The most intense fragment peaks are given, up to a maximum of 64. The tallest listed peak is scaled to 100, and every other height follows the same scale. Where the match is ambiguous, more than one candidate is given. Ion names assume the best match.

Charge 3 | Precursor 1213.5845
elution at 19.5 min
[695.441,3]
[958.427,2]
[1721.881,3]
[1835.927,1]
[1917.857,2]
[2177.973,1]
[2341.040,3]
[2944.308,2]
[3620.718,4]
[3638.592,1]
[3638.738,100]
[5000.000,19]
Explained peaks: 695.441 y7; 1721.881 y15; 1835.927 y16 +N; 1917.857 b17; 2177.973 b19 +PY; 2341.040 b20 +Y; 2944.308 b25; 3638.738 precursor
Assignment: LSYGGVDVSDKFDYAWNPYYGTW(diox)QVPGIALPK, 0.35; other, 0.65
Neutral mass: 3637.732 Da

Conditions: Protein digestion was performed with trypsin. The mass spectrometer used was timsTOF Pro, with CID as the fragmentation method.